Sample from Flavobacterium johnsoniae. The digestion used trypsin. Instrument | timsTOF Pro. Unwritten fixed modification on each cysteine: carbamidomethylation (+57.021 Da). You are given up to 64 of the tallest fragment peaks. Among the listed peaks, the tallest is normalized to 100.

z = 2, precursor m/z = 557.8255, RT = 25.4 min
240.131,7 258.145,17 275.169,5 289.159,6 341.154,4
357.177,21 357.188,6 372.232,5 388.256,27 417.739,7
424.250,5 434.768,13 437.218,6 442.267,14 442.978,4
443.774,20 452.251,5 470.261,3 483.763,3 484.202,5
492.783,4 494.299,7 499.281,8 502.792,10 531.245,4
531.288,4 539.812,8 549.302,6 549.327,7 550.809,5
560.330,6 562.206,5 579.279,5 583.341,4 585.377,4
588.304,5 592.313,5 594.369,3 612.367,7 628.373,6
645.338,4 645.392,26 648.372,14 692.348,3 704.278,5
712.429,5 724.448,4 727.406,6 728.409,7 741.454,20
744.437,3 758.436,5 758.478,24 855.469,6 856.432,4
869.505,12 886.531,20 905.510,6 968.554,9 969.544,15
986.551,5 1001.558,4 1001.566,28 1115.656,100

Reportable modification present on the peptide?
Modifications to report: none.

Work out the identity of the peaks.
y2 +QK 275.169; y3 +L 388.256; y5 +KE 645.392; y6 +L 758.478; y7 +Q 886.531; y7^2+ 443.774; y8 +D 1001.566; b3 +LDQ 357.177; b4 +L 470.261; b6 +KE 727.406; b8 +LQ 968.554; y2-NH3 258.145; y4-H2O 499.281; y5-NH3 628.373; y6-NH3 741.454; y7-NH3 869.505; y7-H2O^2+ 434.768; b4-H2O 452.251; a4 442.267

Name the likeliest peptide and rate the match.
LDQLKELQK
P(correct): 99%
Not ruled out: n/a

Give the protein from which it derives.
Outer membrane protein TolC (SAMN05444388_11041, A0A1M5SL23), residues 120 to 128.

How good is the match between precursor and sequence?
The calculated value is m/z 557.8270, and the resulting error is -2.6 ppm.

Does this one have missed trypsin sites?
missed=1; after K5.

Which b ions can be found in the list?
b3, b4, b6 and b8.